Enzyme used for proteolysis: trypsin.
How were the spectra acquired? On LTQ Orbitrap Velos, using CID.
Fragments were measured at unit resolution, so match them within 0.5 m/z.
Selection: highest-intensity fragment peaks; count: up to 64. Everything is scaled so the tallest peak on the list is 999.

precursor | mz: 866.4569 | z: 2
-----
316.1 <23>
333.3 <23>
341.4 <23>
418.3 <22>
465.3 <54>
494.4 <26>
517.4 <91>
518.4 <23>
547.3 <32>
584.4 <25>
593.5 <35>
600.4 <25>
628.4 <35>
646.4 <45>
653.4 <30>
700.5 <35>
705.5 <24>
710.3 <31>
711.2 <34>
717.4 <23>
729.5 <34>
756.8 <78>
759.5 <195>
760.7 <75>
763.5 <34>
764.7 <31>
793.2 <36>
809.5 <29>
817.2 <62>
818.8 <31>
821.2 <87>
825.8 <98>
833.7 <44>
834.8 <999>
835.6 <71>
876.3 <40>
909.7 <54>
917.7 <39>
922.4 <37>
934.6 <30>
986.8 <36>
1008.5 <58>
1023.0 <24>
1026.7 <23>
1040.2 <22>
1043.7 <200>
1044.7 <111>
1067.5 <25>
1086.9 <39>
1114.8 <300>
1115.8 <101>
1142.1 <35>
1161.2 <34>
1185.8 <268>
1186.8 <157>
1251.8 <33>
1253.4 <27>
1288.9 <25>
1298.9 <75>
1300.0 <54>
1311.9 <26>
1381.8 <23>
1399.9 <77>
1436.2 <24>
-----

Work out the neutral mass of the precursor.
The value is 1730.899 Da, the product of (m/z − 1.00728) and 2.

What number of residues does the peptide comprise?
Residue count: 16.

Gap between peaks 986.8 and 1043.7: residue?
The spacing of 56.9 matches glycine (G), whose residue mass is 57.0.

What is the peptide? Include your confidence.
* M(+15.99)GQTIAAGKVLEVNER, high

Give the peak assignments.
b3-NH3 (316.1), b3 (333.3), y3 (418.3), y4 (517.4), y4 iso1 (518.4), b5 (547.3), y11^2 (593.5), b6-H2O (600.4), y5-H2O (628.4), y5 (646.4), y13^2 (700.5), b8-NH3 (729.5), y6 (759.5), y8 (986.8), y9-NH3 (1026.7), y9 (1043.7), y9 iso1 (1044.7), y10 (1114.8), y10 iso1 (1115.8), y11 (1185.8), y11 iso1 (1186.8), y12 (1298.9), y12 iso1 (1300.0), y13-H2O (1381.8), y13 (1399.9)

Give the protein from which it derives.
Elongation factor 1-alpha (tuf, A0A6C0USX6), residues 406 to 421 (shared; other genes: 1).

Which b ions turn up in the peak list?
b3 and b5.

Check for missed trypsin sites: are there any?
missed=1; after K9.